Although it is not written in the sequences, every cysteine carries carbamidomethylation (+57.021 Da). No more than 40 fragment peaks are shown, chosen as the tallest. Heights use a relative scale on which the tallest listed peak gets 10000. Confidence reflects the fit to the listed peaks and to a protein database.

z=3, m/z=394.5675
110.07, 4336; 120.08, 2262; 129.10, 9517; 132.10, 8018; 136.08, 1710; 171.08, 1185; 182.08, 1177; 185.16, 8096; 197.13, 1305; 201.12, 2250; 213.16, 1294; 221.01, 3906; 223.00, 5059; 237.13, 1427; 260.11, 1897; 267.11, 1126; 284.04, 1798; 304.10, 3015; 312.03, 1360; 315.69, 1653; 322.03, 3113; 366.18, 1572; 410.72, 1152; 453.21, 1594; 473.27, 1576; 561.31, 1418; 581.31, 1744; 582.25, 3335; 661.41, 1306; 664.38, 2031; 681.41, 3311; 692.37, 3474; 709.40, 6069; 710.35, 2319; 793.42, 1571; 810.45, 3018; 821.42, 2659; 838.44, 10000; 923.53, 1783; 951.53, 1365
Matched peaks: 132.10 [y1] | 129.10 [b2++] | 473.27 [b4] | 709.40 [b6] | 838.44 [b7] | 951.53 [b8] | 213.16 [y2-H2O] | 692.37 [b6-NH3] | 821.42 [b7-NH3] | 410.72 [b7-H2O++] | 681.41 [a6] | 810.45 [a7] | 923.53 [a8] | 237.13 [internal VH] | 267.11 [internal HE] | 366.18 [internal VHE] | 453.21 [internal TDVH] | 110.07 [imm(H)]
Peptide matches:
1. KKTDVHEIVL: 99%
Modifications: none
Chemical formula: C53H92N14O16
Calculated monoisotopic mass: 1180.6816 Da
Mass error: -0.8 ppm
Matched intensity: 54%
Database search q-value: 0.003
Organism: Caenorhabditis elegans
Neutral mass: 1180.681 Da

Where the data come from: The specimen is from Caenorhabditis elegans. Sample conditions: strain: syp-4::ha(ie29); gfp::cosa-1(meIs8); genotype: HA-tagged SYP-4, GFP-tagged COSA-1; material: meiotic nuclei from germline; time: young adult (48 hours after L1); medium: peptone-enriched nematode growth medium with E. coli OP50; treatment: bait: anti-HA antibody (SYP-4::HA); extract: anti-HA immunoprecipitation, in-gel digestion. The proteins had been digested by chymotrypsin.